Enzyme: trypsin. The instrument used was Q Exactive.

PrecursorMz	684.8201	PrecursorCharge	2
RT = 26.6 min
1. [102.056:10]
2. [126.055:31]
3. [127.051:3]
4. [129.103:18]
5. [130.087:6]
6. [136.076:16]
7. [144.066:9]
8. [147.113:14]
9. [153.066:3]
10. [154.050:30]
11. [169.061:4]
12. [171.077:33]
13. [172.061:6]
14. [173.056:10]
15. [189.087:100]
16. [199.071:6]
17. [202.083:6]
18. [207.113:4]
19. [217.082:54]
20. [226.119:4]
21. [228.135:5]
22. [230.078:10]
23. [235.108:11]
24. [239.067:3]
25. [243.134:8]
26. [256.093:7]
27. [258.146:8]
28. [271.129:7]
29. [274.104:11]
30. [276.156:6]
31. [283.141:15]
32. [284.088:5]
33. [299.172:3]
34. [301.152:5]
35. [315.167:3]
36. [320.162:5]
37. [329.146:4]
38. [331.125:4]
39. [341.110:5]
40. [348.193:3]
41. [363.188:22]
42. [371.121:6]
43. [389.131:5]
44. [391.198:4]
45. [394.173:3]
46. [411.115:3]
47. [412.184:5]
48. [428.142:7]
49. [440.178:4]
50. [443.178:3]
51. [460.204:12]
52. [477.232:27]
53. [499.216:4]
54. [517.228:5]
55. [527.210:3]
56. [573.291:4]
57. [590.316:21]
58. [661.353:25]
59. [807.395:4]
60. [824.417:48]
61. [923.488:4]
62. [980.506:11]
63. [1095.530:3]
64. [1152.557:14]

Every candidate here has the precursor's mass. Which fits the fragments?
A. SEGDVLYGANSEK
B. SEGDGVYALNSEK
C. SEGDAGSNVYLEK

Answer: B
For the b and y ions, the match counts are 10 for A, 14 for B and 8 for C.

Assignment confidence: 0.99
Annotated peaks: 102.056 E immonium, 129.103 y1-H2O, 130.087 y1-NH3, 136.076 Y immonium, 147.113 y1, 173.056 int. GD, 189.087 a2, 199.071 b2-H2O, 202.083 int. NS, 207.113 int. YA-CO, 217.082 b2, 228.135 int. LN, 230.078 int. GDG, 235.108 int. YA, 256.093 b3-H2O, 258.146 y2-H2O, 274.104 b3, 276.156 y2, 299.172 int. ALN, 315.167 int. LNS, 320.162 int. GVY, 329.146 int. GDGV, 331.125 int. NSE, 348.193 int. YAL, 363.188 y3, 371.121 b4-H2O, 389.131 b4, 391.198 int. GVYA, 428.142 b5-H2O, 460.204 y4-NH3, 477.232 y4, 527.210 b6-H2O, 573.291 y5-NH3, 590.316 y5, 661.353 y6, 807.395 y7-NH3, 824.417 y7, 923.488 y8, 980.506 y9, 1095.530 y10, 1152.557 y11